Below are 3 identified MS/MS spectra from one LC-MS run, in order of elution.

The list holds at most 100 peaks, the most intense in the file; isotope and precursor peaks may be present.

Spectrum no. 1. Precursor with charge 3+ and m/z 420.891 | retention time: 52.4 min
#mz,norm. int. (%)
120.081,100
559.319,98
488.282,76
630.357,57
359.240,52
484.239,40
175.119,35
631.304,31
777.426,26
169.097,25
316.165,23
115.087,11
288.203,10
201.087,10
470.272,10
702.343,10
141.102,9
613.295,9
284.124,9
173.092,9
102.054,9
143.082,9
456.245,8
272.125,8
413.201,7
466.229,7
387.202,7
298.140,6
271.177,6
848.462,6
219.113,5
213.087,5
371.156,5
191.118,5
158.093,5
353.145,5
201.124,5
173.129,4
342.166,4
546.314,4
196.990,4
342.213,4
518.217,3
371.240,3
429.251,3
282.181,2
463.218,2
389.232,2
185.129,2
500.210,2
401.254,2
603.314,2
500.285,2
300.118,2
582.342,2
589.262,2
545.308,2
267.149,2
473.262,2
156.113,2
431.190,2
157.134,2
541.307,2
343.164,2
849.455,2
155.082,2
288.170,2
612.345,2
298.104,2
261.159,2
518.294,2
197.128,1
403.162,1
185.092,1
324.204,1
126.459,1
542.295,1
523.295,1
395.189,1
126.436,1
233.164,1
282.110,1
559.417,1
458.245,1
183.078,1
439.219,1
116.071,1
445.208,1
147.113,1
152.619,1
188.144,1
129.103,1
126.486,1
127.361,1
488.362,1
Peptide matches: {"LSDPAFAAEALR": "99%"}
Theoretical neutral mass: 1259.6510 Da
Bonds covered: 10 of 11
Source protein: glucosamine-6-phosphate deaminase (SMACR_03835, A0A8S8ZHP8)
Interpreted peaks:
- Imm-E, 102.054
- internal-AA-CO, 115.087
- Imm-F, 120.081
- internal-PA-CO, 141.102
- internal-AA, 143.082
- internal-AL-CO, 157.134
- y(1)-NH3, 158.093
- internal-PA, 169.097
- internal-AE-CO, 173.092
- a(2), 173.129
- y(1), 175.119
- internal-AE-H2O, 183.078
- internal-DP-CO, 185.092
- internal-AL, 185.129
- internal-AF-CO, 191.118
- internal-AE, 201.087
- b(2), 201.124
- internal-DP, 213.087
- internal-AF, 219.113
- y(2)-NH3, 271.177
- internal-AAE, 272.125
- internal-SDP-H2O, 282.110
- internal-DPA, 284.124
- y(2), 288.203
- b(3)-H2O, 298.140
- internal-SDP, 300.118
- internal-PAF, 316.165
- y(3)-NH3, 342.213
- internal-AAEA, 343.164
- y(3), 359.240
- internal-SDPA, 371.156
- internal-PAFA, 387.202
- b(4)-H2O, 395.189
- b(4), 413.201
- internal-DPAF, 431.190
- a(5), 456.245
- b(5)-H2O, 466.229
- y(4)-H2O, 470.272
- y(9)++, 473.262
- b(5), 484.239
- y(4), 488.282
- y(5)-H2O, 541.307
- y(5)-NH3, 542.295
- y(5), 559.319
- a(6), 603.314
- y(6)-H2O, 612.345
- b(6)-H2O, 613.295
- y(6), 630.357
- b(6), 631.304
- b(7), 702.343
- y(7), 777.426
- y(8), 848.462

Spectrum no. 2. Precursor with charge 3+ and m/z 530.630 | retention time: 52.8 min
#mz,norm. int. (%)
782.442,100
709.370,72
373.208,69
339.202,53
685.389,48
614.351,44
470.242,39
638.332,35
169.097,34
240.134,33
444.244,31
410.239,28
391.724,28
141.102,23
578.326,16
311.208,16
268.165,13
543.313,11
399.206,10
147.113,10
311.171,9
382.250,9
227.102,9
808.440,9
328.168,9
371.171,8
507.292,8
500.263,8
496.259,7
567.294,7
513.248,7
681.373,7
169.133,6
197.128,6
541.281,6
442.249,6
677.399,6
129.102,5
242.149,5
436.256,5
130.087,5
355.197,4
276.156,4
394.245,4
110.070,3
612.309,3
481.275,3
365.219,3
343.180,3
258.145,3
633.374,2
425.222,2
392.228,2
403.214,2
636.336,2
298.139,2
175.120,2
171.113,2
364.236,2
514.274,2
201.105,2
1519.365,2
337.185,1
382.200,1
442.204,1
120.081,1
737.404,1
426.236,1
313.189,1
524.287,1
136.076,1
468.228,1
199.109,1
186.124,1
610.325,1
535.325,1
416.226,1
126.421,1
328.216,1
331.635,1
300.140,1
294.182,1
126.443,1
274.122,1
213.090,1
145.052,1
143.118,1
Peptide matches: {"MPVAAPAAVPAAVAPEK": "99%"}
Theoretical neutral mass: 1588.8647 Da
Bonds covered: 14 of 16
Source protein: PH domain-containing protein (SMACR_06313, A0A8S9A2Y7)
Interpreted peaks:
- y(1)-H2O, 129.102
- y(1)-NH3, 130.087
- internal-AP-CO, 141.102
- internal-VA-CO, 143.118
- y(1), 147.113
- internal-AP, 169.097
- internal-PV-CO, 169.133
- internal-VA, 171.113
- internal-PV, 197.128
- internal-PE-CO, 199.109
- a(2), 201.105
- internal-PE, 227.102
- internal-AAP, 240.134
- internal-VAA, 242.149
- y(2)-H2O, 258.145
- internal-PVA, 268.165
- y(2), 276.156
- internal-APE, 298.139
- internal-AAPA, 311.171
- internal-AAVA, 313.189
- b(3), 328.168
- internal-PVAA, 339.202
- y(3)-H2O, 355.197
- y(3), 373.208
- y(8)++, 391.724
- y(8)++ 13C, 392.228
- b(4), 399.206
- internal-PAAVA, 410.239
- y(4)-H2O, 426.236
- internal-PVAAP, 436.256
- a(5), 442.249
- y(4), 444.244
- b(5), 470.242
- internal-PVAAPA, 507.292
- y(5), 543.313
- b(6), 567.294
- y(6), 614.351
- b(7), 638.332
- a(8), 681.373
- y(7), 685.389
- b(8), 709.370
- y(8), 782.442
- b(9), 808.440

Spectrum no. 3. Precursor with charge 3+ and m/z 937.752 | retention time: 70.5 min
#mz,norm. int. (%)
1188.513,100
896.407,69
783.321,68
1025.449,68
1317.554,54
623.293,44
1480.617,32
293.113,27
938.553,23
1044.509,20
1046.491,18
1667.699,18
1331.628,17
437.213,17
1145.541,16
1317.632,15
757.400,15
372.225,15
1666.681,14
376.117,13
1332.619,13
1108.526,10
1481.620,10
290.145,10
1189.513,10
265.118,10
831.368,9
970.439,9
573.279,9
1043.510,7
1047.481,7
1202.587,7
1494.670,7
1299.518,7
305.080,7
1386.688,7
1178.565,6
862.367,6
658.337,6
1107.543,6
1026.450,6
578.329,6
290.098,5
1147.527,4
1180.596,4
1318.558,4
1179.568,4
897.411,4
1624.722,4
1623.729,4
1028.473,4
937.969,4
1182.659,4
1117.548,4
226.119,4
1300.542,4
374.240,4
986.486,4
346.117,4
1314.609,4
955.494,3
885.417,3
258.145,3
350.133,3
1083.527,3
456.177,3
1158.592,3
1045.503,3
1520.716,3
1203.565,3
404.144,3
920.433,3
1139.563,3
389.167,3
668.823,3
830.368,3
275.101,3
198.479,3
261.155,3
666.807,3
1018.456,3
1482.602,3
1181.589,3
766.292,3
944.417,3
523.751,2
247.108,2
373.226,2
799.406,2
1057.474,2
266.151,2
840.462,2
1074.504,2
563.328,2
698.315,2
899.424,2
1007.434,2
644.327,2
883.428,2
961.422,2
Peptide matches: {"ALKGQC(+57.02)VSSDVGEYEYELC(+57.02)WFDR": "99%"}
Theoretical neutral mass: 2810.2316 Da
Bonds covered: 14 of 22
Source protein: Glucosidase 2 subunit beta (SMACR_03320, A0A8S9A274)
Interpreted peaks:
- internal-EY-CO, 265.118
- internal-EY-H2O, 275.101
- internal-SSD, 290.098
- y(2), 290.145
- internal-EY, 293.113
- internal-GQC(+57.02), 346.117
- internal-GEY, 350.133
- internal-VSSD, 389.167
- y(3), 437.213
- internal-YEY, 456.177
- b(10)++, 523.751
- b(11)++, 573.279
- y(4), 623.293
- b(6), 658.337
- b(7), 757.400
- y(5)-NH3, 766.292
- y(5), 783.321
- y(6), 896.407
- y(6) 13C, 897.411
- y(7)-H2O, 1007.434
- y(7), 1025.449
- y(7) 13C, 1026.450
- b(10)-H2O, 1028.473
- b(10), 1046.491
- y(8), 1188.513
- y(8) 13C, 1189.513
- b(12), 1202.587
- y(9), 1317.554
- y(9) 13C, 1318.558
- b(13), 1331.628
- y(10), 1480.617
- y(10) 13C, 1481.620
- b(15), 1623.729
- b(15) 13C, 1624.722
- y(12), 1666.681

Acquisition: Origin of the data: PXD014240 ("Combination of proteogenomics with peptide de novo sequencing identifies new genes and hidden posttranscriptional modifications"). The sample derives from Sordaria macrospora. Sample details: strain: R19027 (wild type); genotype: wild type; genome: PRJNA391581; material: mycelium; time: 7 days; medium: BMM liquid medium; method: trypsin digestion, pH 8. The enzyme used for digestion was trypsin.